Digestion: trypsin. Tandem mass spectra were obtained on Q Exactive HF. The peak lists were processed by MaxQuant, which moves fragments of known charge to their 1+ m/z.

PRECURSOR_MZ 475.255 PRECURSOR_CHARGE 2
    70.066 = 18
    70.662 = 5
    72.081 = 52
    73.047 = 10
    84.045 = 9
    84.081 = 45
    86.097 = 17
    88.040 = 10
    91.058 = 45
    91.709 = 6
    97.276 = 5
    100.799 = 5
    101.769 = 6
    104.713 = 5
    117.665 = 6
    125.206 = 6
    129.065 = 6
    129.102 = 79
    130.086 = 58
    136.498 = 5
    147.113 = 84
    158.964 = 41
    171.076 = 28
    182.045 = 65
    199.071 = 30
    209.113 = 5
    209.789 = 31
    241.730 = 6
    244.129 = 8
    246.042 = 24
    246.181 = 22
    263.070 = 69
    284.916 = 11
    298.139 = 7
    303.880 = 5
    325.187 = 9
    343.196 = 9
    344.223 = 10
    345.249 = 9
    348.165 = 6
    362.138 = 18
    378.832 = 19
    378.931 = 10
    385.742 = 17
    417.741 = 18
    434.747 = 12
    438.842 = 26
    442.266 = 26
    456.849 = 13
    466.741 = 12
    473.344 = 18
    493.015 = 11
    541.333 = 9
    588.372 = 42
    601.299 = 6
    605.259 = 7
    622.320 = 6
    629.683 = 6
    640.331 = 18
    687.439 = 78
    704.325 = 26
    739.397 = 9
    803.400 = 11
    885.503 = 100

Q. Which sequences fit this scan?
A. DM[+15.9949]VDKVVK
Posterior probability: 99%
Also possible: none in contention

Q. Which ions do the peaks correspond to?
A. {"147.113": "y1", "129.102": "y1-18", "687.439": "y6", "263.070": "b2", "130.086": "y1-17", "72.081": "imm. V", "84.081": "imm. K-17", "588.372": "y5", "199.071": "b2-64", "442.266": "internal-VDKV", "704.325": "b6", "246.181": "y2", "362.138": "b3", "473.344": "y4", "640.331": "b6-64", "417.741": "y7^2", "385.742": "y7-64^2", "466.741": "parent-17^2", "803.400": "b7", "88.040": "a1", "344.223": "y6^2", "343.196": "internal-VDK", "345.249": "y3", "739.397": "b7-64", "605.259": "b5", "298.139": "b3-64"}